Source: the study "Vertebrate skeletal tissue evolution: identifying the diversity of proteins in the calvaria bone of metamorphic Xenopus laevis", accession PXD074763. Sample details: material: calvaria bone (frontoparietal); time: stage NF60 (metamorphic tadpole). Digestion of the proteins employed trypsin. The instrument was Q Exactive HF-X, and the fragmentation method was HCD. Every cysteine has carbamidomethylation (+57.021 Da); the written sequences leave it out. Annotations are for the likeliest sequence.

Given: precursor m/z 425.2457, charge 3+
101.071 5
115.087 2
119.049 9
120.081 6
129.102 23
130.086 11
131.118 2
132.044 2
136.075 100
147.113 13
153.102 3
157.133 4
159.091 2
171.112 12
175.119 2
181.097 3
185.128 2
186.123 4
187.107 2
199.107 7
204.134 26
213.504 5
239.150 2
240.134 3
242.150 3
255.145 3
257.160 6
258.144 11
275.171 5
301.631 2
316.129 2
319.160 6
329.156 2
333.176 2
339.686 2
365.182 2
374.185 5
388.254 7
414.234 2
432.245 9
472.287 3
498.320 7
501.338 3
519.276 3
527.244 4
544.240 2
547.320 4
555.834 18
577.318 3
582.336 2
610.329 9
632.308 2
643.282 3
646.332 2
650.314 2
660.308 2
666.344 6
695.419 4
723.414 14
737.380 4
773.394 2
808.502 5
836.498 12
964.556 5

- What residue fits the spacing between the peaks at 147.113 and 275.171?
  They sit 128.058 apart, and that matches glutamine (Q) (residue mass 128.059).

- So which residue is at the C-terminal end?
  K, lysine.

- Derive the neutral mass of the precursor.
  The value is 1272.715 Da, the product of (m/z − 1.00728) and 3.

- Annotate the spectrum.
  * 147.113 = y1
* 275.171 = y2
* 388.254 = y3
* 501.338 = y4
* 498.320 = y9^2
* 555.834 = y10^2
* 660.308 = b6
* 773.394 = b7
* 129.102 = y1-18
* 130.086 = y1-17
* 257.160 = y2-18
* 258.144 = y2-17
* 547.320 = y10-17^2
* 643.282 = b6-17
* 157.133 = internal AI-28
* 185.128 = internal AI
* 242.150 = internal LQ
* 329.156 = internal N[Deamidated]GR
* 101.071 = immonium Q
* 136.075 = immonium Y

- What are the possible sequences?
  YN[Deamidated]GRPAIILQK
Confidence: high
Next best: none found